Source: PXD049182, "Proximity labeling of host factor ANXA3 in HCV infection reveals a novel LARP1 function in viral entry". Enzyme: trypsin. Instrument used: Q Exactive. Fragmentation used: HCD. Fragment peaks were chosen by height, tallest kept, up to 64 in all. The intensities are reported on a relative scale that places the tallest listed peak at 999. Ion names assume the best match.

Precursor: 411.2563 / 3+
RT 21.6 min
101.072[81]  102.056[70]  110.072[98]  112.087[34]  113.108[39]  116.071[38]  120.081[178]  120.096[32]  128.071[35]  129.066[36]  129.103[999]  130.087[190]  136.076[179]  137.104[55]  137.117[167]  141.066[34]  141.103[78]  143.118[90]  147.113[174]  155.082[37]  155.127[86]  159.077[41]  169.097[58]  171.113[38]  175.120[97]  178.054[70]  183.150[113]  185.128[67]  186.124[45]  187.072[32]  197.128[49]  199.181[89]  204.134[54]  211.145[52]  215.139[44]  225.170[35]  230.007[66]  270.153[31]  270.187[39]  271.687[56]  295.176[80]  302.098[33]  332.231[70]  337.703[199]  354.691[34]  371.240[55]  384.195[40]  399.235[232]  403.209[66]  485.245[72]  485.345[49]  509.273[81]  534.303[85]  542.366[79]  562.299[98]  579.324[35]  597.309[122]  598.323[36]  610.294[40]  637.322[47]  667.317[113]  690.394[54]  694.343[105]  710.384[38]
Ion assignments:
102.056  imm E
112.087  imm R-NH3
129.103  y1-H2O+
130.087  y1-NH3+
136.076  imm Y
147.113  y1+
271.687  y4++
332.231  y2+
371.240  a3+
399.235  b3+
534.303  a4+
542.366  y4+
562.299  b4+
690.394  b5+
Proposed peptide: RLEYKPIK(cam)K (prob. 75%)
Observed mass: 1230.747 Da